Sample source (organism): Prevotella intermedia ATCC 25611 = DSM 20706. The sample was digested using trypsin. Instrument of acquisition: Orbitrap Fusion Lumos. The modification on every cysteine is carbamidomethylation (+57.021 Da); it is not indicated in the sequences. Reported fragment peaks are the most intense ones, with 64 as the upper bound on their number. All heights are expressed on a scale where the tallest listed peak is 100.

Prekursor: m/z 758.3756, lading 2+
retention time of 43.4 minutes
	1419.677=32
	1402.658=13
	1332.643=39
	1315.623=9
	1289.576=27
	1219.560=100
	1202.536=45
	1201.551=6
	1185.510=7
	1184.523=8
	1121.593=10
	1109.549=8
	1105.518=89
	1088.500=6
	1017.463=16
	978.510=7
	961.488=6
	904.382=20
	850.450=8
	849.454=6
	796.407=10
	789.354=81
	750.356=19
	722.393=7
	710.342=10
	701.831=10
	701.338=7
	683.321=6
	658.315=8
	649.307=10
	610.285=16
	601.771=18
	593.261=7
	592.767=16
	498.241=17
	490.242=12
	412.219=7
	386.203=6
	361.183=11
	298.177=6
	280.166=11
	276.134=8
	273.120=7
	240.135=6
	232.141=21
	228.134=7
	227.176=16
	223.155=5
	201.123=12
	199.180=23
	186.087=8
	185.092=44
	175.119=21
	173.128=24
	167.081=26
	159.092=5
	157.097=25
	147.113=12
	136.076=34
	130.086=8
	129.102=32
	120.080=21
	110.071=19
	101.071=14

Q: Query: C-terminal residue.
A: Arginine, symbol R.

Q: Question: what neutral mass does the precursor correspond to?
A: First m/z − 1.00728, then × 2: 1514.737 Da.

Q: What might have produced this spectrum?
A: ILSGQLDPSDWER
Reliability: high

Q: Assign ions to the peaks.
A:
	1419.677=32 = none
	1402.658=13 = y12
	1332.643=39 = none
	1315.623=9 = none
	1289.576=27 = y11
	1219.560=100 = none
	1202.536=45 = y10
	1201.551=6 = none
	1185.510=7 = y10-NH3
	1184.523=8 = y10-H2O
	1121.593=10 = none
	1109.549=8 = none
	1105.518=89 = none
	1088.500=6 = none
	1017.463=16 = y8
	978.510=7 = none
	961.488=6 = none
	904.382=20 = y7
	850.450=8 = none
	849.454=6 = none
	796.407=10 = none
	789.354=81 = y6
	750.356=19 = none
	722.393=7 = none
	710.342=10 = none
	701.831=10 = y12^2
	701.338=7 = none
	683.321=6 = none
	658.315=8 = none
	649.307=10 = none
	610.285=16 = none
	601.771=18 = y10^2
	593.261=7 = y10-NH3^2
	592.767=16 = y10-H2O^2
	498.241=17 = none
	490.242=12 = y3
	412.219=7 = none
	386.203=6 = int. LSGQ
	361.183=11 = none
	298.177=6 = none
	280.166=11 = none
	276.134=8 = none
	273.120=7 = int. SGQ
	240.135=6 = none
	232.141=21 = none
	228.134=7 = none
	227.176=16 = b2
	223.155=5 = none
	201.123=12 = none
	199.180=23 = a2
	186.087=8 = none
	185.092=44 = none
	175.119=21 = y1
	173.128=24 = none
	167.081=26 = none
	159.092=5 = imm(W)
	157.097=25 = none
	147.113=12 = none
	136.076=34 = none
	130.086=8 = none
	129.102=32 = none
	120.080=21 = none
	110.071=19 = none
	101.071=14 = imm(Q)

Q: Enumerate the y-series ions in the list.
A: y1, y3, y6, y7, y8, y10, y11 and y12.

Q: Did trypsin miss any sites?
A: Count: 0.